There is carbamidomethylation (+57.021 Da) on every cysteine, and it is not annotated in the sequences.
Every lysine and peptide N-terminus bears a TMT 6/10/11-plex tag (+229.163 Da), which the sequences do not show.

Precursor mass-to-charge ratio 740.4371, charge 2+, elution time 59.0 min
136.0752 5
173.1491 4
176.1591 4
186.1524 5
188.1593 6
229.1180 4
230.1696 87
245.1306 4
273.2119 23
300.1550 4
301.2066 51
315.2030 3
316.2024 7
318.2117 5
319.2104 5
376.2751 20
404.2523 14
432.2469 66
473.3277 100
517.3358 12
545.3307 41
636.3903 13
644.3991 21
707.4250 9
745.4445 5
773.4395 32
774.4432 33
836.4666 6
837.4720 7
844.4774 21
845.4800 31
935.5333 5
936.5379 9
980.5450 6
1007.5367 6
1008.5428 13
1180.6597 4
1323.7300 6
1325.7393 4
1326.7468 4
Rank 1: AMIVEAYPK
Confidence: 0.99
Close rivals: none
Mods: only the fixed ones | Monoisotopic mass: 1478.8573 Da | Precursor mass error: +1.6 ppm | Backbone bonds with an ion: 8 of 8 | Order not fixed by the main ion series: none
Annotated peaks: 473.3277 = y2, 230.1696 = intact tag, 432.2469 = b2, 301.2066 = b1, 545.3307 = b3, 773.4395 = b5, 273.2119 = a1, 644.3991 = b4, 844.4774 = b6, 376.2751 = y1, 404.2523 = a2, 636.3903 = y3, 517.3358 = a3, 707.4250 = y4, 1007.5367 = b7, 836.4666 = y5, 136.0752 = immonium Y, 935.5333 = y6, 745.4445 = a5, 245.1306 = int. MI, 229.1180 = int. VE, 300.1550 = int. VEA

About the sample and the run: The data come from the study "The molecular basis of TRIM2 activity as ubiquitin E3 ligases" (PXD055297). Species listed for the study: Homo sapiens and Mus musculus. The sample: method: TMT isobaric labelling, high pH reversed-phase fractionation, nanoLC-MS/MS DDA; fraction: fraction 3. Digestion: trypsin. Precursor fragmentation: HCD.